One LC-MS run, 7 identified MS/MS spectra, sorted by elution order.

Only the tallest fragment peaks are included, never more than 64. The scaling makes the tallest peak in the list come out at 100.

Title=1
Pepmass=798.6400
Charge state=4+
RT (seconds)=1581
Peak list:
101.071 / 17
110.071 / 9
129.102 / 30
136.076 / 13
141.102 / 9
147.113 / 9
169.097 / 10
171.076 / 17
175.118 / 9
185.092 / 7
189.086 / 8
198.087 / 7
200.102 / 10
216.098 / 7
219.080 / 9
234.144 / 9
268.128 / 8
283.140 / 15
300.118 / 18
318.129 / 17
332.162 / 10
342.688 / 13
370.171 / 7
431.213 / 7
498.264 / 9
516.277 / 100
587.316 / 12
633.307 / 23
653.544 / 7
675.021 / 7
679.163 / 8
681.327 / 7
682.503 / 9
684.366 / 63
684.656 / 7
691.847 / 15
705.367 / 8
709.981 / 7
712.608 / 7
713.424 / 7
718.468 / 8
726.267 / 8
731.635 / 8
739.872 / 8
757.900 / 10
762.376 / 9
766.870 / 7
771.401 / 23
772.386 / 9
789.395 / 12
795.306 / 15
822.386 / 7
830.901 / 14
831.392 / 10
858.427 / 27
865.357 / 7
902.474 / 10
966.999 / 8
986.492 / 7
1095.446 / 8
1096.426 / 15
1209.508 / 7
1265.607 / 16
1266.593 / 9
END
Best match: STELKTEIKEEEDQPSTSATQSSPAPGQSK as its M+1 isotope, 0.90
Share of listed intensity explained: 60%
Cleavages seen: 15 of 29
Observed mass: 3190.531 Da (M+1 peak)
Order not fixed by the main ion series: S1-T2, K5-E7, K9-D13, P15-T20, P26-Q28
Fragment matches: 101.071 (immonium Q), 129.102 (y1-H2O+), 141.102 (int. PA-CO), 147.113 (y1+), 169.097 (int. PA), 171.076 (b2-H2O+), 185.092 (int. PS), 189.086 (b2+), 198.087 (int. QS-H2O), 216.098 (int. QS), 234.144 (y2+), 283.140 (int. PGQ), 300.118 (b3-H2O+), 318.129 (b3+), 342.688 (y7++), 370.171 (int. PGQS), 431.213 (b4+), 498.264 (y5-H2O+), 516.277 (y5+), 587.316 (y6+), 684.366 (y7+), 766.870 (b13++), 771.401 (y8+), 789.395 (b7+), 822.386 (b14-NH3++), 830.901 (b14++), 858.427 (y9+), 902.474 (b8+), 986.492 (y10+)

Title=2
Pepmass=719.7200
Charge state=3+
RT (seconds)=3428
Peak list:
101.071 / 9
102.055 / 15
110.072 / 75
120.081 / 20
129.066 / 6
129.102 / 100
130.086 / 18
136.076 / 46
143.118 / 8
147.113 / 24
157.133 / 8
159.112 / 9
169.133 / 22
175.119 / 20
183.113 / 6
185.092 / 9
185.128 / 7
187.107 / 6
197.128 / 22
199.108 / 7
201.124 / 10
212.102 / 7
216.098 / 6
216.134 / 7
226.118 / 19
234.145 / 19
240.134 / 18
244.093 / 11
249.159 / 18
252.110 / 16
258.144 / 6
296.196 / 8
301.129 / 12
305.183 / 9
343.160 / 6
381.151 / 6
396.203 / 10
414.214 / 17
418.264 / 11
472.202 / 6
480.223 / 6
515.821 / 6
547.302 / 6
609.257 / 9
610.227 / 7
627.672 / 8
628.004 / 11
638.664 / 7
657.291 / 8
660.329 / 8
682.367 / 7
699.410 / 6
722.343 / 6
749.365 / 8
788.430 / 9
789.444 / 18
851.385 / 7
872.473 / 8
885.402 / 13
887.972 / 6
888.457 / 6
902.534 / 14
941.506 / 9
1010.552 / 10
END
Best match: LYHNEVEIEKLNKELASK, 0.99
Mass error: -4.4 ppm
Share of listed intensity explained: 57%
Cleavages seen: 12 of 17
Observed mass: 2156.138 Da
Order not fixed by the main ion series: L1-Y2, N4-E5, V6-E7, I8-E9, N12-K13
Fragment matches: 102.055 (immonium E), 110.072 (immonium H), 129.102 (y1-H2O+), 130.086 (y1-NH3+), 136.076 (immonium Y), 147.113 (y1+), 201.124 (y4-NH3++), 216.134 (y2-H2O+), 234.145 (y2+), 249.159 (a2+), 305.183 (y3+), 343.160 (int. NEV), 381.151 (int. HNE), 396.203 (b3-H2O+), 414.214 (b3+), 418.264 (y4+), 472.202 (int. NEVE), 515.821 (y9++), 547.302 (y5+), 627.672 (y16+++), 628.004 (y16+++ M+1), 657.291 (b5+), 789.444 (y7+), 872.473 (y15++), 885.402 (b7+), 902.534 (y8+)

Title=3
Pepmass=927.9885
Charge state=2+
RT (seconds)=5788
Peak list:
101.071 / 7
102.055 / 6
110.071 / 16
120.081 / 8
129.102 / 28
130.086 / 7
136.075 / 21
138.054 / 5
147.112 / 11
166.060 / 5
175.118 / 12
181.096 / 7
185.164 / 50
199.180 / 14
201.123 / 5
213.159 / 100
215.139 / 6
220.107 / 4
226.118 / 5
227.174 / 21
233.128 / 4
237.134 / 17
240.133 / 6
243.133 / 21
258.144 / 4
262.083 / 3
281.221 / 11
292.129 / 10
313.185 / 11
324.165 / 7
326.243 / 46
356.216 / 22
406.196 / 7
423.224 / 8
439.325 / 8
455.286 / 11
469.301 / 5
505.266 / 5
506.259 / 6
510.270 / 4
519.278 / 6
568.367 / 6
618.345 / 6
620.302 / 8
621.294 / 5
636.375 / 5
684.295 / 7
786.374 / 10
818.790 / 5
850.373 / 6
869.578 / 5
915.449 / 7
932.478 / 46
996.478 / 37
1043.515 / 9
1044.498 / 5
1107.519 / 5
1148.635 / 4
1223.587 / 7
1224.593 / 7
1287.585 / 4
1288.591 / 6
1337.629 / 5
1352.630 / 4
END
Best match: IVILEYQPSKNM(+15.99)FEK, 0.99
Mass error: +1.5 ppm
Share of listed intensity explained: 74%
Cleavages seen: 8 of 14
Observed mass: 1853.962 Da
Order not fixed by the main ion series: I1-V2, Y6-Q7, P8-K10, N11-M12, F13-E14
Fragment matches: 101.071 (immonium Q), 102.055 (immonium E), 120.081 (immonium F), 129.102 (y1-H2O+), 130.086 (y1-NH3+), 136.075 (immonium Y), 147.112 (y1+), 185.164 (a2+), 199.180 (int. IL-CO), 213.159 (b2+), 215.139 (int. LE-CO), 226.118 (int. QP), 227.174 (int. IL), 243.133 (int. LE), 258.144 (y2-H2O+), 262.083 (int. NM(+15.99)), 292.129 (int. YQ), 313.185 (int. PSK), 326.243 (b3+), 356.216 (int. ILE), 406.196 (y3-NH3+), 423.224 (y3+), 439.325 (b4+), 455.286 (int. VILE), 506.259 (y4-CH4SO+), 519.278 (int. ILEY), 568.367 (b5+), 620.302 (y5-CH4SO+), 684.295 (y5+), 932.478 (y8-CH4SO+), 996.478 (y8+), 1107.519 (y9-NH3+), 1287.585 (y10+), 1288.591 (y10+ M+1)

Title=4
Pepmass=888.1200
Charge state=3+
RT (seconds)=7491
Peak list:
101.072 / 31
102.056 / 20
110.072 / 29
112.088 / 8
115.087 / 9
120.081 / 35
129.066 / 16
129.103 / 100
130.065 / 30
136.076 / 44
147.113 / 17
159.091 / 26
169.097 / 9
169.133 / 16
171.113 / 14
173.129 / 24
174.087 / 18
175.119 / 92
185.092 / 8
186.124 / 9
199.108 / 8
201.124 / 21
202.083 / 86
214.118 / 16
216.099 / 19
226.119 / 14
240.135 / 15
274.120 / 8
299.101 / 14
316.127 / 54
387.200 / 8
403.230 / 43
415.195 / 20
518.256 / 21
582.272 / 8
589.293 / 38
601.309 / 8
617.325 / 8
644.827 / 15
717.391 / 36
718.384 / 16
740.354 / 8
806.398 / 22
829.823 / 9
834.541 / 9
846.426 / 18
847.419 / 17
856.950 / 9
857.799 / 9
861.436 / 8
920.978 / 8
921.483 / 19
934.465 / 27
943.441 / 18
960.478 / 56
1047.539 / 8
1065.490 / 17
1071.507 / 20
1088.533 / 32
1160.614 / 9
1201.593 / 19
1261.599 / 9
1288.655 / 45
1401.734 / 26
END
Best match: NSNVETLKM(+15.99)EVISLQNEKADLDR, 0.99
Mass error: +3.8 ppm
Share of listed intensity explained: 56%
Cleavages seen: 14 of 22
Observed mass: 2661.338 Da
Order not fixed by the main ion series: N1-S2, E5-V11, L21-D22
Fragment matches: 101.072 (immonium Q), 102.056 (immonium E), 112.088 (immonium R-NH3), 173.129 (int. IS-CO), 174.087 (a2+), 175.119 (y1+), 186.124 (int. NV-CO), 201.124 (int. IS), 202.083 (b2+), 214.118 (int. NV), 299.101 (b3-NH3+), 316.127 (b3+), 387.200 (a4+), 403.230 (y3+), 415.195 (b4+), 518.256 (y4+), 589.293 (y5+), 601.309 (y10++), 644.827 (y11++), 717.391 (y6+), 740.354 (b7-H2O+), 846.426 (y7+), 943.441 (y8-NH3+), 960.478 (y8+), 1071.507 (y9-NH3+), 1088.533 (y9+), 1261.599 (b11+), 1288.655 (y11+), 1401.734 (y12+)

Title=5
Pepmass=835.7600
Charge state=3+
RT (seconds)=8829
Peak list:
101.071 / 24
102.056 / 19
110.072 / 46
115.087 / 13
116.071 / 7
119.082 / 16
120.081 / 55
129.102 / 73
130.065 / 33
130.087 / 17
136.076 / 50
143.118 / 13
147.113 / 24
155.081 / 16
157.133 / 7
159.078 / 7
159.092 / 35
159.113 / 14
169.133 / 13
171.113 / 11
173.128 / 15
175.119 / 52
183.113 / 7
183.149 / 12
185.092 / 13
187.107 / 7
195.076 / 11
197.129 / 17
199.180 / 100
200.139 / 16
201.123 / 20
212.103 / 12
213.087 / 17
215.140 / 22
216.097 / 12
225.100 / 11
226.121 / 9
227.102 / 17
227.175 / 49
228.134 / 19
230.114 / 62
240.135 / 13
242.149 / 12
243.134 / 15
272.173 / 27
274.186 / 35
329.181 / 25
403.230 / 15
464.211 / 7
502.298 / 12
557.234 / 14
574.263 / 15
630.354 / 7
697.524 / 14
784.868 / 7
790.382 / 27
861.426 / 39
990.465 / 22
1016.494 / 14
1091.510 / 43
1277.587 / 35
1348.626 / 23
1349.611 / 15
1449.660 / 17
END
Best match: LITQVYLSHTAWTEAC(+57.02)QVEVR as its M+1 isotope, 0.90
Share of listed intensity explained: 62%
Cleavages seen: 13 of 20
Observed mass: 2504.258 Da (M+1 peak)
Order not fixed by the main ion series: T3-H9
Fragment matches: 101.071 (immonium Q), 102.056 (immonium E), 110.072 (immonium H), 136.076 (immonium Y), 159.092 (immonium W), 173.128 (int. LS-CO), 175.119 (y1+), 183.113 (int. LS-H2O), 197.129 (int. IT-H2O), 199.180 (a2+), 200.139 (int. QV-CO), 201.123 (int. LS), 212.103 (int. TQ-H2O), 215.140 (int. IT), 225.100 (int. SH), 227.175 (b2+), 228.134 (int. QV), 230.114 (int. TQ), 274.186 (y2+), 329.181 (int. TQV), 403.230 (y3+), 502.298 (y4+), 630.354 (y5+), 784.868 (y13-H2O++), 790.382 (y6+), 861.426 (y7+), 990.465 (y8+), 1016.494 (y17-NH3++), 1091.510 (y9+), 1277.587 (y10+), 1348.626 (y11+), 1449.660 (y12+)

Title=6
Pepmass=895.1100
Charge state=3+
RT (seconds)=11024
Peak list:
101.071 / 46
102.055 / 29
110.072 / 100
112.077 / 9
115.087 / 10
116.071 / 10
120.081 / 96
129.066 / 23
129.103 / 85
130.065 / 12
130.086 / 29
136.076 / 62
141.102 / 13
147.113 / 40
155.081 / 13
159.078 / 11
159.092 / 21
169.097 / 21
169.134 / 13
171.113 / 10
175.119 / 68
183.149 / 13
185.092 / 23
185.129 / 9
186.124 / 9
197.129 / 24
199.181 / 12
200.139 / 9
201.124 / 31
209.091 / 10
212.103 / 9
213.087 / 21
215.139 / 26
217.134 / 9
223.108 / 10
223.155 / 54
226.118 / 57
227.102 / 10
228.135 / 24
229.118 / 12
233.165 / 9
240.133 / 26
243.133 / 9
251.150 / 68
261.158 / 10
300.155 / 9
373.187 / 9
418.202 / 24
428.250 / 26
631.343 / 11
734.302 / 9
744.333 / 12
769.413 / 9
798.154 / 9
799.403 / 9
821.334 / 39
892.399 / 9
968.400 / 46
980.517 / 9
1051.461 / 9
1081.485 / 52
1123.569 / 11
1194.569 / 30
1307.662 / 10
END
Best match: HLTYNDFINKELILFSNSDNER as its M+1 isotope, 0.85 or something else, 0.15
Share of listed intensity explained: 52%
Cleavages seen: 10 of 21
Observed mass: 2682.308 Da (M+1 peak)
Order not fixed by the main ion series: H1-L2, T3-D6, F7-E11, N17-D19, N20-E21
Fragment matches: 102.055 (immonium E), 110.072 (immonium H), 120.081 (immonium F), 136.076 (immonium Y), 175.119 (y1+), 197.129 (int. LT-H2O), 200.139 (int. IN-CO), 215.139 (int. LT), 223.155 (a2+), 228.135 (int. IN), 233.165 (int. FI-CO), 243.133 (int. EL), 251.150 (b2+), 261.158 (int. FI), 418.202 (y3+), 734.302 (y6+), 744.333 (b6+), 821.334 (y7+), 968.400 (y8+), 1081.485 (y9+), 1194.569 (y10+), 1307.662 (y11+)

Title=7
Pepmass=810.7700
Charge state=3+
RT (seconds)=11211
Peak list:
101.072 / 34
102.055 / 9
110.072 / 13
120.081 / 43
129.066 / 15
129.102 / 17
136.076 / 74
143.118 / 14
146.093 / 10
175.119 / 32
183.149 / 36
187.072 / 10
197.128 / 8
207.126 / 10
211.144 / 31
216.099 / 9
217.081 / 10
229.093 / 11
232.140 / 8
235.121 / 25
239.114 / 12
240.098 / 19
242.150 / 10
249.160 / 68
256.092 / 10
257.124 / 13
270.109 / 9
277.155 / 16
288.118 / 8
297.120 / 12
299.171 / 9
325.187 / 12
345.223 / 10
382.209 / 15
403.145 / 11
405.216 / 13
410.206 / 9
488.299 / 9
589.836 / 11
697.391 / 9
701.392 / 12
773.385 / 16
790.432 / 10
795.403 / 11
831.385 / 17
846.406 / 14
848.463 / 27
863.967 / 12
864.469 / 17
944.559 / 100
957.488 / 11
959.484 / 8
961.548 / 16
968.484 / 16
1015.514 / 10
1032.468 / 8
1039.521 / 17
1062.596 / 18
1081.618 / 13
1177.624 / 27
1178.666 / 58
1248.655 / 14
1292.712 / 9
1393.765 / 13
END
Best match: YIQQGIFSVTNPHPEIFLVAR as its M+1 isotope, 0.90
Share of listed intensity explained: 54%
Cleavages seen: 11 of 20
Observed mass: 2429.288 Da (M+1 peak)
Order not fixed by the main ion series: Y1-I2, Q4-I6, S8-V9, P14-L18, V19-A20
Fragment matches: 101.072 (immonium Q), 102.055 (immonium E), 110.072 (immonium H), 120.081 (immonium F), 136.076 (immonium Y), 175.119 (y1+), 207.126 (int. PH-CO), 216.099 (int. TN), 235.121 (int. PH), 242.150 (int. IQ), 249.160 (a2+), 257.124 (int. QQ), 277.155 (b2+), 299.171 (int. QGI), 345.223 (y3+), 405.216 (b3+), 589.836 (y10++), 697.391 (y12++), 790.432 (y14++), 863.967 (y15++), 864.469 (y15++ M+1), 944.559 (y8+), 1081.618 (y9+), 1178.666 (y10+), 1292.712 (y11+), 1393.765 (y12+)

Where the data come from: Species: Homo sapiens. Conditions of this sample: material: peripheral blood mononuclear cells; treatment: inflammatory stimulation; extract: nuclear proteins; method: Q Exactive LC-MS/MS. The protein sample was treated with trypsin for digestion. Fragmentation by HCD.